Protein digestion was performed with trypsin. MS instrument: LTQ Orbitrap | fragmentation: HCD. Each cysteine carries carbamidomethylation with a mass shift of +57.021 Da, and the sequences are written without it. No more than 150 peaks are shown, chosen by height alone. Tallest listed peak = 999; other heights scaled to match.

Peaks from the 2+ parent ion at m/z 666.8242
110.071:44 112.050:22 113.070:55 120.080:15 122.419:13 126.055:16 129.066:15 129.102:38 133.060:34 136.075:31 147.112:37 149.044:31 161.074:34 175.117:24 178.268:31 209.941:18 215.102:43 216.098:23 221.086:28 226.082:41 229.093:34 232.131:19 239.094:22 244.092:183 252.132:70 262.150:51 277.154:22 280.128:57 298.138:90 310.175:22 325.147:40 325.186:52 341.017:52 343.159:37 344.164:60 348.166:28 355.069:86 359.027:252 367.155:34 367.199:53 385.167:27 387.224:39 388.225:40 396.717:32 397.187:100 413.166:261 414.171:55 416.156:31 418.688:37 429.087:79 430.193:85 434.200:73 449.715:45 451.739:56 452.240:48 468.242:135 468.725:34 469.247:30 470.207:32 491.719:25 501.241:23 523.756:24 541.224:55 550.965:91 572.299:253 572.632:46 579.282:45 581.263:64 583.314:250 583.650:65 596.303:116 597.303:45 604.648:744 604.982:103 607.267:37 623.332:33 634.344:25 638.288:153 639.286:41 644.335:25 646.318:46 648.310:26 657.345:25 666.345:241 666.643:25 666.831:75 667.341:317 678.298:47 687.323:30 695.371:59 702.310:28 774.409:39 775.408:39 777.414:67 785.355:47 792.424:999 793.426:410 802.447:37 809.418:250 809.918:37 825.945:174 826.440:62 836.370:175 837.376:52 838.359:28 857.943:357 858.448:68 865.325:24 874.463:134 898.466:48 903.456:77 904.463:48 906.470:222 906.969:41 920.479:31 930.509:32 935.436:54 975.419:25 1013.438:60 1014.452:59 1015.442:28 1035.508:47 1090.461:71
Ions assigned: 147.112 y1+ +K, 310.175 y2+ +Y, 367.199 y3+ +G, 468.242 y4+ +T, 596.303 y5+ +Q, 695.371 y6+ +V, 792.424 y7+ +P, 396.717 y7++, 903.456 y8+ +E[Dehydrated], 216.098 b2+ +QS, 430.193 b4+ +VD, 541.224 b5+ +E[Dehydrated], 129.102 y1-H2O+, 579.282 y5-NH3+, 774.409 y7-H2O+, 298.138 b3-NH3+, 413.166 b4-NH3+, 325.186 internal-PVQ, 646.318 internal-PVQTGY, 136.075 imm(Y), 414.171 b4-NH3+ iso1, 469.247 y4+ iso1, 597.303 y5+ iso1, 775.408 y7-H2O+ iso1, 793.426 y7+ iso1, 904.463 y8+ iso1
Ranked matches: {"QSVDE[Dehydrated]PVQTGYK": 0.90}
PTMs: dehydration on E5
Intensity explained: 29%
Order not shown by the fragments: Q1-S2, V3-D4